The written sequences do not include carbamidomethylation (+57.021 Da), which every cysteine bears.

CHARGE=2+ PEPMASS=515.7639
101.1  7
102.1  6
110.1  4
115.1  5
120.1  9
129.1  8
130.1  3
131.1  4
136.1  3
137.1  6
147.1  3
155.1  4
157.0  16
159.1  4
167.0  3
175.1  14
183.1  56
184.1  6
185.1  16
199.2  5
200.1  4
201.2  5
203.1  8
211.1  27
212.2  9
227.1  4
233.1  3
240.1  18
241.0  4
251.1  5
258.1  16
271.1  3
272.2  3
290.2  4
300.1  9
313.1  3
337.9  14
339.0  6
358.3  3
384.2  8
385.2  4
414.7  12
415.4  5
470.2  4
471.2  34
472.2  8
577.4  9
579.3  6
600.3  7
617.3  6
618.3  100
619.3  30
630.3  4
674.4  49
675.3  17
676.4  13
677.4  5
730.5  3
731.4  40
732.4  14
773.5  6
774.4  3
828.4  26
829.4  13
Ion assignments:
F immonium 120.1
a2 175.1
y1 185.1
b2 203.1
a3 272.2
b3 300.1
y2 313.1
y3 384.2
y7^2 414.7
y4 471.2
y5-H2O 600.3
y5 618.3
y5 13C 619.3
y6 731.4
y6 13C 732.4
y7 828.4
y7 13C 829.4
Best hit: SDPLFSAQR[Label:13C(6)15N(4)] - high
Modifications: a heavy SILAC label on R9; Molecular formula: C38[13C]6H69N9[15N]4O15; Calculated mass: 1029.5119 Da; Precursor mass error: +1.3 ppm; Matched intensity: 46%; Bond coverage: 7 of 8; Species: Homo sapiens; Precursor neutral mass: 1029.513 Da

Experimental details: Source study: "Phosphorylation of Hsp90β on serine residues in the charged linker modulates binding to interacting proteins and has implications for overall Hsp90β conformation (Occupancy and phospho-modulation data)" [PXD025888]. Organism(s): Homo sapiens. What were the spectra measured on? Orbitrap Fusion. The fragment scans are low resolution (about ±0.5 m/z).